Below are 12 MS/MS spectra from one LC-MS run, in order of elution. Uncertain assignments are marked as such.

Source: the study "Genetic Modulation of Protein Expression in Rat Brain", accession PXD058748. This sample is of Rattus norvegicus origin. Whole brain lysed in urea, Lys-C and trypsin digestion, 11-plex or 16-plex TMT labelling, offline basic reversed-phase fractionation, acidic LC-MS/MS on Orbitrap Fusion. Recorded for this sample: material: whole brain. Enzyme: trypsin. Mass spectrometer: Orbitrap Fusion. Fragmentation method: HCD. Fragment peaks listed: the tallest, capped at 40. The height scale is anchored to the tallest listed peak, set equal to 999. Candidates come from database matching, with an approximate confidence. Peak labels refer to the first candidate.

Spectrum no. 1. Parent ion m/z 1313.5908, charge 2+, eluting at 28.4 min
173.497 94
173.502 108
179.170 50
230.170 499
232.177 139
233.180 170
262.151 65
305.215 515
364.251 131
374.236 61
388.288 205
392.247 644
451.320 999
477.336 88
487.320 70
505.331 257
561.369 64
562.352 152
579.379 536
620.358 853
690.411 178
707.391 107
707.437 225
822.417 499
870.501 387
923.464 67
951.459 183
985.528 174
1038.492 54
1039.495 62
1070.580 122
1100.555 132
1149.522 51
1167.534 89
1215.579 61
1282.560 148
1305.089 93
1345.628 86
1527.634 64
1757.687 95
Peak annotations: 451.320 -> y1, 579.379 -> y2, 707.437 -> y3, 870.501 -> y4, 985.528 -> y5, 1100.555 -> y6, 1215.579 -> y7, 392.247 -> b1, 505.331 -> b2, 620.358 -> b3, 707.391 -> b4, 822.417 -> b5, 951.459 -> b6, 1038.492 -> b7, 1167.534 -> b8, 1282.560 -> b9, 561.369 -> y2-H2O, 562.352 -> y2-NH3, 690.411 -> y3-NH3, 487.320 -> b2-H2O, 1149.522 -> b8-H2O, 364.251 -> a1, 477.336 -> a2, 923.464 -> a6, 1305.089 -> parent-NH3^2, 305.215 -> cleaved tag, 1039.495 -> b7 M+1
Likeliest peptide: (tmtpro)-SLDSDESEDEDDDYQQK(tmtpro) (prob. 0.99)
Share of listed intensity explained: 80%
Bond coverage: 16 of 16
Residues the ladder does not order: none

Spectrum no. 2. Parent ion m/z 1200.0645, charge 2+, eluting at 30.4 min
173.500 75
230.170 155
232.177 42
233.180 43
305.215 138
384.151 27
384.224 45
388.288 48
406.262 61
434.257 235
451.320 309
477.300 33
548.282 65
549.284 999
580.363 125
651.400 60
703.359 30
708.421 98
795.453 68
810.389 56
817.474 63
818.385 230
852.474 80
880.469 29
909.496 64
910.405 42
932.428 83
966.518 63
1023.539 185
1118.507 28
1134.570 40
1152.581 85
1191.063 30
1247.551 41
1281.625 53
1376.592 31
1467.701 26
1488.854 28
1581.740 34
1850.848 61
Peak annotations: 451.320 -> y1, 580.363 -> y2, 651.400 -> y3, 708.421 -> y4, 795.453 -> y5, 852.474 -> y6, 909.496 -> y7, 966.518 -> y8, 1023.539 -> y9, 1152.581 -> y10, 1281.625 -> y11, 1467.701 -> y12, 1581.740 -> y13, 1850.848 -> y16, 434.257 -> b1, 549.284 -> b2, 703.359 -> b4, 818.385 -> b5, 932.428 -> b6, 1118.507 -> b7, 1247.551 -> b8, 1376.592 -> b9, 1134.570 -> y10-H2O, 406.262 -> a1, 1191.063 -> parent-H2O^2, 384.151 -> int. PGDN, 305.215 -> cleaved tag
Likeliest peptide: (tmtpro)-EDPGDNWEEGGGGSGAEK(tmtpro) (prob. 0.99)
Share of listed intensity explained: 82%
Bond coverage: 16 of 17
Residues the ladder does not order: P3-G4

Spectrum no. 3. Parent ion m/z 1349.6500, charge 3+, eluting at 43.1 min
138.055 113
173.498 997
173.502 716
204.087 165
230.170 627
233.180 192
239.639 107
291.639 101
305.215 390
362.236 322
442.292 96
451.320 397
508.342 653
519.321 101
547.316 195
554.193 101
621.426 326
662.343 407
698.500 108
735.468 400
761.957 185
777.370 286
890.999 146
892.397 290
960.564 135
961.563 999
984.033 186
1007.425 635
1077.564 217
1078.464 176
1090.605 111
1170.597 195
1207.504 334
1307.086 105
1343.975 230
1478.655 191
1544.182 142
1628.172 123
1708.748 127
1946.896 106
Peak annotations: 451.320 -> y1, 508.342 -> y2, 621.426 -> y3, 735.468 -> y4, 961.563 -> y6, 1090.605 -> y7, 761.957 -> y8^2, 890.999 -> y10^2, 984.033 -> y12^2, 362.236 -> b1, 547.316 -> b3, 662.343 -> b4, 777.370 -> b5, 892.397 -> b6, 1007.425 -> b7, 1078.464 -> b8, 1207.504 -> b9, 1478.655 -> b12, 1708.748 -> b14, 519.321 -> a3, 1343.975 -> parent-NH3^3, 305.215 -> cleaved tag
Likeliest peptide: (tmtpro)-GGQDDDDAETGLTEGEGEGEEEK(tmtpro)EPENLGK(tmtpro) (prob. 0.99)
Share of listed intensity explained: 62%
Bond coverage: 19 of 29
Residues the ladder does not order: G2-Q3, T10-L12, T13-E14, G15-E18, G19-E20, P25-E26

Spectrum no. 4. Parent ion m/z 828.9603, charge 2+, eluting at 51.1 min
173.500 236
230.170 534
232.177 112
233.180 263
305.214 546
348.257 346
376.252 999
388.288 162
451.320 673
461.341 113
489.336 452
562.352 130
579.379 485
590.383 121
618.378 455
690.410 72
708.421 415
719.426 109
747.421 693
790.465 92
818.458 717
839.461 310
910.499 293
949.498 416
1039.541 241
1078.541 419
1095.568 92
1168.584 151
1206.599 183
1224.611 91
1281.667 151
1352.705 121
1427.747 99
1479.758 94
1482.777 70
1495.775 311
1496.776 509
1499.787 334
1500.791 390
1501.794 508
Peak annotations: 451.320 -> y1, 579.379 -> y2, 708.421 -> y3, 839.461 -> y4, 910.499 -> y5, 1039.541 -> y6, 1168.584 -> y7, 1281.667 -> y8, 376.252 -> b1, 489.336 -> b2, 618.378 -> b3, 747.421 -> b4, 818.458 -> b5, 949.498 -> b6, 1078.541 -> b7, 1206.599 -> b8, 562.352 -> y2-NH3, 690.410 -> y3-H2O, 348.257 -> a1, 461.341 -> a2, 590.383 -> a3, 719.426 -> a4, 790.465 -> a5, 305.214 -> cleaved tag
Likeliest peptide: (tmtpro)-ALEEAMEQK(tmtpro) (prob. 0.99)
Share of listed intensity explained: 69%
Bond coverage: 8 of 8
Residues the ladder does not order: none

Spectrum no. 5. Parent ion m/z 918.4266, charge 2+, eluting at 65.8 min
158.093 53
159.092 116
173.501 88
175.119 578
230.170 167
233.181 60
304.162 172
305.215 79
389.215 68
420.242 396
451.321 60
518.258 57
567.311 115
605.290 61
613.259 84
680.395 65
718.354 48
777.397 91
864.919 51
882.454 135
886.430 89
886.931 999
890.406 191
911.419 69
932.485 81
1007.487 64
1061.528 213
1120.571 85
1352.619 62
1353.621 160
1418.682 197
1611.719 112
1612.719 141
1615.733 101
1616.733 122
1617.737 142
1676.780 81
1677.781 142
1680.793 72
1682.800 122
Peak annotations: 175.119 -> y1, 389.215 -> y3, 518.258 -> y4, 605.290 -> y5, 420.242 -> b1, 567.311 -> b2, 680.395 -> b3, 882.454 -> b5, 158.093 -> y1-NH3, 890.406 -> y8-CH4SO, 1352.619 -> y12-CH4SO, 886.430 -> parent-CH4SO^2, 305.215 -> cleaved tag
Likeliest peptide: (tmtpro)-DFLSDM(ox)AMSEVDR (prob. 0.70); alternatively (tmtpro)-DFLSDMAM(ox)SEVDR (prob. 0.30)
The peaks do not settle the modification site.

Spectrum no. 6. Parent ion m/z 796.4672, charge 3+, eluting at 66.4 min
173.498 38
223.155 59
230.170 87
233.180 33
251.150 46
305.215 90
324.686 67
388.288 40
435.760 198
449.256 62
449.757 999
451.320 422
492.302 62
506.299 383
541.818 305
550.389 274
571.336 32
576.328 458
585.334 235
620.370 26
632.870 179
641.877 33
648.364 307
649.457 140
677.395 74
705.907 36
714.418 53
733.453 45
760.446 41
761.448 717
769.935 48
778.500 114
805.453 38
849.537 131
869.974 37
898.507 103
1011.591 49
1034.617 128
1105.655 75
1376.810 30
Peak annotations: 451.320 -> y1, 550.389 -> y2, 649.457 -> y3, 778.500 -> y4, 849.537 -> y5, 1034.617 -> y7, 1105.655 -> y8, 1376.810 -> y11, 648.364 -> b4, 761.448 -> b5, 898.507 -> b6, 449.757 -> b6^2, 1011.591 -> b7, 506.299 -> b7^2, 541.818 -> b8^2, 585.334 -> b9^2, 641.877 -> b10^2, 677.395 -> b11^2, 705.907 -> b12^2, 769.935 -> b13^2, 805.453 -> b14^2, 869.974 -> b15^2, 576.328 -> b9-H2O^2, 632.870 -> b10-H2O^2, 620.370 -> a4, 733.453 -> a5, 223.155 -> int. LH-CO, 251.150 -> int. LH, 305.215 -> cleaved tag
Likeliest peptide: (tmtpro)-GNTALHIASLAGQAEVVK(tmtpro) (prob. 0.99)
Share of listed intensity explained: 89%
Bond coverage: 14 of 17
Residues the ladder does not order: G1-A4

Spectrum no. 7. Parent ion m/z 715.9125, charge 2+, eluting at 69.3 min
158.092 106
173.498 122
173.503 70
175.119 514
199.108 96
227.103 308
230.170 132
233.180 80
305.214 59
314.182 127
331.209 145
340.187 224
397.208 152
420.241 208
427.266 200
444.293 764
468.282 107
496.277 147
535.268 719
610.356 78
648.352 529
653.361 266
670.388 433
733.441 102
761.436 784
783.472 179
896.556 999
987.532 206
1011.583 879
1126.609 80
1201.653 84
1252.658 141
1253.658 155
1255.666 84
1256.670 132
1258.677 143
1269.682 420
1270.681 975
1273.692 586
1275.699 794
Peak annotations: 175.119 -> y1, 331.209 -> y3, 444.293 -> y4, 670.388 -> y6, 783.472 -> y7, 896.556 -> y8, 1011.583 -> y9, 420.241 -> b1, 535.268 -> b2, 648.352 -> b3, 761.436 -> b4, 987.532 -> b6, 158.092 -> y1-NH3, 314.182 -> y3-NH3, 427.266 -> y4-NH3, 653.361 -> y6-NH3, 733.441 -> a4, 199.108 -> int. PE-CO, 227.103 -> int. PE, 340.187 -> int. LPE, 397.208 -> int. PELG, 496.277 -> int. PELGV, 305.214 -> cleaved tag
Likeliest peptide: (tmtpro)-DDILPELGVR (prob. 0.99)
Share of listed intensity explained: 66%
Bond coverage: 7 of 9
Residues the ladder does not order: P5-E6, G8-V9

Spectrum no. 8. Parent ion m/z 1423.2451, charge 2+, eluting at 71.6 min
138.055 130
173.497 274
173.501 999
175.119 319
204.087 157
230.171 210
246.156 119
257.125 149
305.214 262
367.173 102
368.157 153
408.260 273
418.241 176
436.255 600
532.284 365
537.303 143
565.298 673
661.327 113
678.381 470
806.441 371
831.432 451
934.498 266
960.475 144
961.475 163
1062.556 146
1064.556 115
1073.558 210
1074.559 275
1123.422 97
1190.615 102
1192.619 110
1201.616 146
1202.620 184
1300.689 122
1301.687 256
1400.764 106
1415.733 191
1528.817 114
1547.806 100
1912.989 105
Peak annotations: 175.119 -> y1, 246.156 -> y2, 418.241 -> y4, 532.284 -> y5, 661.327 -> y6, 831.432 -> y8, 960.475 -> y9, 1073.558 -> y10, 1201.616 -> y11, 1300.689 -> y12, 436.255 -> b1, 565.298 -> b2, 678.381 -> b3, 806.441 -> b4, 934.498 -> b5, 1062.556 -> b6, 1190.615 -> b7, 408.260 -> a1, 537.303 -> a2, 257.125 -> int. QQ, 305.214 -> cleaved tag, 961.475 -> y9 M+1, 1074.559 -> y10 M+1, 1202.620 -> y11 M+1
Likeliest peptide: (tmtpro)-MELQQQQQQVVQLEGLENATAR (prob. 0.99)
Share of listed intensity explained: 66%
Bond coverage: 17 of 21
Residues the ladder does not order: Q8-V10, G15-L16, A19-T20

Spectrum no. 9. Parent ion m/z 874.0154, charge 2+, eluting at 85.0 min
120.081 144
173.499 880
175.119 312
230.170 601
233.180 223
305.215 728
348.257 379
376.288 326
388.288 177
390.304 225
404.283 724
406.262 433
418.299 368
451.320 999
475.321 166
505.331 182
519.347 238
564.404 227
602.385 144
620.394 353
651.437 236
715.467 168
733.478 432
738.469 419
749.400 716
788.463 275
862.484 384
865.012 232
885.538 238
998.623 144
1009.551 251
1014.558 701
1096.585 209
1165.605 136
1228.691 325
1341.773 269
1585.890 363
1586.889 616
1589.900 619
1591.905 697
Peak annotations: 451.320 -> y1, 564.404 -> y2, 651.437 -> y3, 738.469 -> y4, 885.538 -> y5, 998.623 -> y6, 404.283 -> b1, 505.331 -> b2, 749.400 -> b4, 862.484 -> b5, 1009.551 -> b6, 1096.585 -> b7, 1165.605 -> b8-H2O, 376.288 -> a1, 865.012 -> parent-H2O^2, 120.081 -> F immonium, 305.215 -> cleaved tag
Likeliest peptide: (tmtpro)-VTEDLFSSLK(tmtpro) (prob. 0.90)
Share of listed intensity explained: 41%
Bond coverage: 8 of 9
Residues the ladder does not order: E3-D4

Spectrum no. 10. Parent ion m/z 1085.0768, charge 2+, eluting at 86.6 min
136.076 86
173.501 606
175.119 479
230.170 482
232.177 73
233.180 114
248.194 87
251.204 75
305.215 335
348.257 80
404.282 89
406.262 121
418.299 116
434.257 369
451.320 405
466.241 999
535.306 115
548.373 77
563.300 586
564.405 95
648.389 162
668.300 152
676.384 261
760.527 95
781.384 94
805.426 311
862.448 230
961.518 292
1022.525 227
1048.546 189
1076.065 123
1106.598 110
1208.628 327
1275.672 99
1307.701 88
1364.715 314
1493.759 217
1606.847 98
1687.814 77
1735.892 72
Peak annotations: 175.119 -> y1, 466.241 -> y3, 668.300 -> y5, 781.384 -> y6, 1022.525 -> y9, 1208.628 -> y11, 1307.701 -> y12, 1364.715 -> y13, 1493.759 -> y14, 1606.847 -> y15, 1735.892 -> y16, 434.257 -> b1, 563.300 -> b2, 676.384 -> b3, 805.426 -> b4, 862.448 -> b5, 961.518 -> b6, 1048.546 -> b7, 1275.672 -> b10, 406.262 -> a1, 535.306 -> a2, 648.389 -> a3, 1076.065 -> parent-H2O^2, 136.076 -> Y immonium, 305.215 -> cleaved tag
Likeliest peptide: (tmtpro)-EEIEGVSVGAILSDYQR (prob. 0.99)
Share of listed intensity explained: 71%
Bond coverage: 13 of 16
Residues the ladder does not order: G9-A10, S13-D14, Y15-Q16

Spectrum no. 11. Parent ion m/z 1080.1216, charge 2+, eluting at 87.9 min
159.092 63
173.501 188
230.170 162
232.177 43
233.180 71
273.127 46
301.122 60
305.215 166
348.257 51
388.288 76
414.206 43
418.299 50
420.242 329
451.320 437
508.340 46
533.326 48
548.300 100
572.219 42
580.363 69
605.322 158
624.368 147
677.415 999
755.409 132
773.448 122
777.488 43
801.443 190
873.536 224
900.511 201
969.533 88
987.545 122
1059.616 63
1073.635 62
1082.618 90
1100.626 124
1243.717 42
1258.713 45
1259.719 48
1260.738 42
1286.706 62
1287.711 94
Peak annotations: 451.320 -> y1, 580.363 -> y2, 677.415 -> y3, 873.536 -> y5, 1059.616 -> y6, 420.242 -> b1, 548.300 -> b2, 605.322 -> b3, 801.443 -> b5, 900.511 -> b6, 987.545 -> b7, 1100.626 -> b8, 1286.706 -> b9, 969.533 -> b7-H2O, 1082.618 -> b8-H2O, 773.448 -> a5, 1258.713 -> a9, 159.092 -> W immonium, 305.215 -> cleaved tag, 1259.719 -> a9 M+1, 1287.711 -> b9 M+1
Likeliest peptide: (tmtpro)-DQGPVVSLWPVPEK(tmtpro) (prob. 0.99)
Share of listed intensity explained: 73%
Bond coverage: 11 of 13
Residues the ladder does not order: P4-V5, P10-V11

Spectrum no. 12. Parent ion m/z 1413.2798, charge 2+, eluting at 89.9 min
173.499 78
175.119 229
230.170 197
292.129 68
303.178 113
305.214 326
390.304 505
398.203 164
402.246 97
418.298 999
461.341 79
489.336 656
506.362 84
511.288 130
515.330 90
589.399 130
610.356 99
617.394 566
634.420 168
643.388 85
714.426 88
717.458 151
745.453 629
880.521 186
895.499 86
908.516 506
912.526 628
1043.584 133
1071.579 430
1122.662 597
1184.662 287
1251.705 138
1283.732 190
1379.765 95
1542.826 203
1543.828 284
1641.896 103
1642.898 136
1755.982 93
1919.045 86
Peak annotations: 175.119 -> y1, 303.178 -> y2, 402.246 -> y3, 515.330 -> y4, 643.388 -> y5, 714.426 -> y6, 912.526 -> y8, 1122.662 -> y10, 1251.705 -> y11, 1379.765 -> y12, 1542.826 -> y13, 1641.896 -> y14, 418.298 -> b1, 489.336 -> b2, 617.394 -> b3, 745.453 -> b4, 908.516 -> b5, 1071.579 -> b6, 1184.662 -> b7, 1283.732 -> b8, 895.499 -> y8-NH3, 390.304 -> a1, 461.341 -> a2, 589.399 -> a3, 717.458 -> a4, 880.521 -> a5, 1043.584 -> a6, 292.129 -> int. QY, 398.203 -> int. PTAQ, 511.288 -> int. PTAQL, 610.356 -> int. PTAQLV, 305.214 -> cleaved tag, 1543.828 -> y13 M+1, 1642.898 -> y14 M+1
Likeliest peptide: (tmtpro)-LAQQYYLVYQEPIPTAQLVQR (prob. 0.99)
Share of listed intensity explained: 93%
Bond coverage: 18 of 20
Residues the ladder does not order: P12-I13, P14-T15